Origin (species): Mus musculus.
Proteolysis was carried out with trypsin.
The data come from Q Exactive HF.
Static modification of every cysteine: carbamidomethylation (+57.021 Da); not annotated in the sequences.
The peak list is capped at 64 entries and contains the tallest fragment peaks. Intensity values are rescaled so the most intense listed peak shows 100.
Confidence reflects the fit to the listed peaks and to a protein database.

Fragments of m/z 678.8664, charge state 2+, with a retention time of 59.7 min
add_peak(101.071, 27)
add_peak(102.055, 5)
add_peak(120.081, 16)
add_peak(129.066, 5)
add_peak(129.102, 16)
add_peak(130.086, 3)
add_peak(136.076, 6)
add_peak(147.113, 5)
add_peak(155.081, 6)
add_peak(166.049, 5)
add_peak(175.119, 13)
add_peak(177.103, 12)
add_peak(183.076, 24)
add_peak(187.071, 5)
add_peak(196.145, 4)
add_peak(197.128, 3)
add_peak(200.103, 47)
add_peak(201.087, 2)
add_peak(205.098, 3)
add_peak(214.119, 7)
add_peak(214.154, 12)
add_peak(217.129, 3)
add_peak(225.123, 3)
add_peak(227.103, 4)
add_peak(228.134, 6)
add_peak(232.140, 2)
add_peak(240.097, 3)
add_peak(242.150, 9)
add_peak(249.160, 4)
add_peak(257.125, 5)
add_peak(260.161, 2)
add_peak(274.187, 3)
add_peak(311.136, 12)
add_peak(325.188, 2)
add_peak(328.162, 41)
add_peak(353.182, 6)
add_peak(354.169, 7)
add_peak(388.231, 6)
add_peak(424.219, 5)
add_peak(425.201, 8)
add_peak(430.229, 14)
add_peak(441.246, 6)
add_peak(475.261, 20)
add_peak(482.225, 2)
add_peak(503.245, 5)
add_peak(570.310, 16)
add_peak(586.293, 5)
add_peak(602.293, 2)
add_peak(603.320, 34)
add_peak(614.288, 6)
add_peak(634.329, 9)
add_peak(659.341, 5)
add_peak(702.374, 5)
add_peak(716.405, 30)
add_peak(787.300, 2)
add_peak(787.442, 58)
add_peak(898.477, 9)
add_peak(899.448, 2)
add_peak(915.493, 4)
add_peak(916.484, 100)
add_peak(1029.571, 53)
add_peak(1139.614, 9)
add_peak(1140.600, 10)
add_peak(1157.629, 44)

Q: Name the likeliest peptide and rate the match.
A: {"AQQIQ(+0.98)ALQSNVR": "99%"}

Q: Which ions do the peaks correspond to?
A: 175.12 -> y1, 274.19 -> y2, 388.23 -> y3, 475.26 -> y4, 603.32 -> y5, 716.41 -> y6, 787.44 -> y7, 916.48 -> y8, 1029.57 -> y9, 1157.63 -> y10, 200.10 -> b2, 328.16 -> b3, 441.25 -> b4, 586.29 -> y5-NH3, 898.48 -> y8-H2O, 1139.61 -> y10-H2O, 1140.60 -> y10-NH3, 570.31 -> y10-H2O²⁺, 183.08 -> b2-NH3, 311.14 -> b3-NH3, 424.22 -> b4-NH3, 201.09 -> int. Q(+0.98)A, 214.12 -> int. NV, 214.15 -> int. QI-CO, 242.15 -> int. QI, 257.13 -> int. QQ, 101.07 -> immonium Q

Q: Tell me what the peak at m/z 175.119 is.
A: m/z: 175.119 | Ion: y1 | Description: the last residue (R), charge 1+